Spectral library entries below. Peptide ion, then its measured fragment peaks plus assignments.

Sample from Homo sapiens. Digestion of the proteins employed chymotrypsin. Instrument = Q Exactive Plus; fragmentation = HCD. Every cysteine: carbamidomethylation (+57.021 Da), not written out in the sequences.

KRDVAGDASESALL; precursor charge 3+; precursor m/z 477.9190
102.055 39 imm. E
110.071 17
114.055 12
120.081 18
129.066 5 int. AG
129.102 57
131.081 5 int. AS-CO
131.117 11
132.102 100 y1
136.075 22
141.065 4 int. AS-H2O
147.076 8
157.133 5 int. AL-CO
159.076 8 int. AS
165.054 13
166.086 14
171.076 4
173.128 4
175.071 5
182.081 25
185.128 4 int. AL
187.107 6
188.071 5
189.087 7 int. SE-CO
199.071 12 int. SE-H2O
205.097 7
210.025 4
217.081 16 int. SE
225.122 11
226.119 4
237.123 4
242.149 41
243.096 5
244.092 8 int. AGD
244.128 8
245.185 23 y2
254.148 6
255.152 8
256.154 8
268.092 4
270.108 6
286.102 11 int. SES-H2O
293.113 4
304.113 4 int. SES
304.164 3
305.167 5
306.171 9
313.186 13
319.139 5
339.133 5
357.139 6
371.695 7 b7++
406.732 6
407.210 11 b8++
441.724 12 b9-H2O++
444.242 4
450.730 16 b9++
463.746 5
468.732 4
486.248 6
497.738 4
501.250 5
506.242 11 b10-H2O++
515.250 25 b10++
521.257 4
528.259 8
531.277 7
532.272 4
535.760 5
540.756 10
544.766 4
549.761 57 b11-H2O++
558.766 31 b11++
570.335 7 b5
571.273 6
571.780 8
576.278 7
576.773 5
580.288 12
585.280 33 b12-H2O++
594.285 32 b12++
624.292 4
627.354 5 b6
636.829 6
641.364 4
642.310 7 b13-NH3++
650.824 7 b13++
657.365 4
710.386 4
712.348 5
742.380 17 b7
813.417 18 b8
855.446 4
882.437 9 b9-H2O
884.443 5
900.453 7 b9
901.445 4
1098.502 4
1159.556 4
1187.562 10 b12
Assignment confidence: 98%

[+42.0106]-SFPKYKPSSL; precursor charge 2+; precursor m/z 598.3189
102.055 5 a1
104.053 2
110.071 7
115.087 2
120.081 100 imm. F
129.102 50
130.050 2 b1
132.102 6 y1
136.075 11 imm. Y
140.070 9
143.118 2
157.097 3 int. PS-CO
158.081 3
159.091 10
165.054 2
166.086 6
167.081 3 int. PS-H2O
173.128 3
182.081 5
185.092 12 int. PS
188.070 11
195.076 2
201.123 5 y2-H2O
203.102 4
205.097 4
210.025 5
213.086 4
217.081 3
219.134 7 y2
226.155 26 int. PK
240.134 8
249.123 2 a2
259.108 14 b2-H2O
272.125 2 int. PSS
277.118 2 b2
279.134 9
292.164 8 int. KY
296.124 2
333.192 5
351.203 3
373.221 2 int. FPK
374.173 2 b3
385.207 2 y4-H2O
385.714 2
389.217 7 int. PKY
394.718 6
403.219 23 y4
411.740 4 y7++
420.259 3 int. KYK
424.734 2
445.740 2 b7++
451.261 5 y8-H2O++
460.265 55 y8++
468.255 2
477.254 2
514.267 2
517.312 12 int. PKYK
521.578 2
523.767 2 b9-H2O++
531.312 8 y5
532.772 3 b9++
533.799 9 y9++
541.283 2
541.778 12
570.349 3
580.305 3
580.798 3
589.316 9 p-H2O++
592.269 3
615.771 2
616.812 3
629.297 4
665.323 7 b5
673.829 4
679.821 4
683.368 2
687.368 2
694.375 18 y6
701.398 7 int. PKYKPS
722.326 2
731.341 6
770.404 2
781.862 7
785.404 3
786.411 4
787.403 2
788.428 8
789.421 2
793.426 4 b6
794.417 2
795.362 2
822.469 12 y7
871.483 2
872.495 3
898.479 2
899.458 4
900.497 5
902.495 2 y8-NH3
919.523 29 y8
1230.523 2
Assignment confidence: 99%

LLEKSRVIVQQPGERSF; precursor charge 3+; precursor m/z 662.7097
101.071 10 imm. Q
102.055 4 imm. E
110.071 3
120.081 9 imm. F
129.102 17
132.102 3
136.075 6
159.076 2
166.086 5 y1
173.128 5
182.081 3
188.071 3
199.180 63 a2
201.124 5
203.102 4
205.097 4
210.025 4
215.139 5 int. LE-CO
217.081 6
227.175 29 b2
228.134 4 int. VQ
233.147 3
240.098 3
240.134 7
243.133 5 int. LE
257.124 3 int. QQ
298.175 3
330.166 6
339.166 4
346.671 29 y6++
356.221 4 b3
359.165 2
364.225 3 b6++
399.764 3
401.696 5 y7-H2O++
409.219 4 y3
413.200 3
413.760 8 b7++
431.214 7
456.305 9
463.294 3
465.728 3 y8-H2O++
470.301 10 b8++
496.243 3
505.838 6
510.249 3
514.253 5
519.836 9 b9++
525.812 2
527.328 3
528.349 3
581.645 3
583.867 13 b10++
587.319 2 y15+++
591.356 4
592.379 11
595.283 10 y5
613.683 4
619.342 4
619.669 3
625.011 6 y16+++
627.335 5
633.899 4
639.389 3
645.342 3
647.895 14 b11++
657.035 14 p-NH3+++
692.335 100 y6
708.387 3 y12++
713.429 4
743.391 3 y13-NH3++
751.907 21 y13++
781.417 3
796.871 2
803.369 5 y7-NH3
806.942 2 y14-H2O++
807.441 6 y14-NH3++
811.494 3
812.500 5
815.954 29 y14++
820.394 17 y7
826.514 4 b7
844.447 3
853.410 3
871.472 5 y15-H2O++
871.963 15 y15-NH3++
880.475 84 y15++
925.582 3
928.505 3 y16-NH3++
931.426 4 y8-NH3
937.018 13 y16++
939.587 7
940.565 8
948.452 13 y8
1038.664 10 b9
1047.522 6 y9
1068.606 5
1166.723 8 b10
1294.795 5
1295.779 4
Assignment confidence: 99%

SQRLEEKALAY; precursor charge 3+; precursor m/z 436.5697
102.055 4 imm. E
105.066 9
110.071 2
112.112 2
119.049 9
120.081 7
123.044 6
129.102 19
132.102 7
136.075 100 imm. Y
143.118 3
147.044 6
155.117 7
157.133 20 int. AL-CO
165.054 60
165.069 2
166.086 6
171.113 3
181.060 4
182.069 2
182.081 93 y1
185.128 12 int. AL
186.603 6 b3++
188.070 3
189.123 5
207.112 2
211.143 2
216.097 6 b2
223.181 4
226.654 2
229.147 6
240.134 4 int. EK-H2O
249.123 8
253.117 12 y2
256.165 2 int. ALA
258.145 3 int. EK
267.133 6
272.161 3
293.668 2
306.145 6
311.172 2 int. EKA-H2O
329.181 4 int. EKA
343.203 2
355.205 2
372.198 9 b3
384.260 6 int. KALA
400.221 2
419.232 6
427.704 2
442.269 6
445.234 2
448.745 2
449.244 4
453.741 2
457.754 6
462.265 2
462.747 34 b8-H2O++
470.770 2
471.752 24 b8++
475.755 3
483.771 2
484.267 2
484.759 9
485.270 8
492.773 2
493.277 7
496.779 3
497.785 4
498.269 4
499.289 3
505.785 12
507.272 9
514.298 12
523.291 3
527.300 3
528.294 8 b9++
538.293 2 y9-NH3++
540.810 3
541.301 11
546.804 7 y9++
549.816 20
563.815 3 b10++
565.329 2 y5
586.326 3 a5
602.319 4 y10-NH3++
610.833 4 y10++
614.326 13 b5
667.336 2
694.375 2 y6
715.370 3 a6
725.346 2
742.357 2
743.366 18 b6
760.394 22
871.461 6 b7
888.488 2
911.511 2
942.497 11 b8
985.531 3
1013.531 4
Assignment confidence: 99%